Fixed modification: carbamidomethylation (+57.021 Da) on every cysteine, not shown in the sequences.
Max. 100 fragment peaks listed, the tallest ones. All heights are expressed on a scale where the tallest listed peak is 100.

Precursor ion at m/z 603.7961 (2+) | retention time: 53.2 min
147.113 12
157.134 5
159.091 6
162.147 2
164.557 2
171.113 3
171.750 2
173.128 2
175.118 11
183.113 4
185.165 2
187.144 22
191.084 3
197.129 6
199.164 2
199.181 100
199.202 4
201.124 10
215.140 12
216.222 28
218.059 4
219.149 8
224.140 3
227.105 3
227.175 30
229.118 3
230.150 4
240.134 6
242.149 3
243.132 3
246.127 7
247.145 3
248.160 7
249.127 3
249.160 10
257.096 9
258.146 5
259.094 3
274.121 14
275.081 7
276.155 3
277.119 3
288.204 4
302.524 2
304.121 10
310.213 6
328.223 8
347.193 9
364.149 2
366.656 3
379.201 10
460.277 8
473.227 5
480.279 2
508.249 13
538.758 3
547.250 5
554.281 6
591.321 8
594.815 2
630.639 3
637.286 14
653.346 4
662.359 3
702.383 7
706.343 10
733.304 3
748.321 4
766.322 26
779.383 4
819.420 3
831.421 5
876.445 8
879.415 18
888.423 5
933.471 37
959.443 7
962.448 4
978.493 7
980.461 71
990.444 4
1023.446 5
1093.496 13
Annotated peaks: 147.113 (y1 +K), 276.155 (y2 +E), 347.193 (y3 +A), 460.277 (y4 +L), 591.321 (y5 +M), 706.343 (y6 +D), 819.420 (y7 +L), 876.445 (y8 +G), 933.471 (y9 +G), 1093.496 (y10 +C), 547.250 (y10++), 274.121 (b2 +IC), 258.146 (y2-H2O), 246.127 (a2)
Plausible peptides:
1. ICGGLDMLAEK | very high, 99%
Modified residues: only the fixed ones | Formula: C50H87N13O17S2 | Monoisotopic mass: 1205.5784 Da | Precursor mass error: -0.6 ppm | Explained intensity: 19% | Bonds covered: 10 of 10 | Protein match: Acidic leucine-rich nuclear phosphoprotein 32 family member B (ANP32B, Q3SZC6) | Protein's organism: Bos taurus | Measured neutral mass: 1205.578 Da
Apparently also in the isolation window: LITLEEEMTK, 2+, precursor 603.82. Ions: 227.175 (b2), 248.160 (y2), 328.223 (b3), 379.201 (y3), 637.286 (y5), 879.415 (y7), 980.461 (y8)

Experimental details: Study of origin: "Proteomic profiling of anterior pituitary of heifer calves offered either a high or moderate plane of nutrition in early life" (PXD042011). The sample originates from Bos taurus. Sample details: material: anterior pituitary; treatment: high plane of nutrition; time: 21 weeks of age. enzyme=trypsin. Instrument used: Q Exactive HF. Fragmentation used: HCD.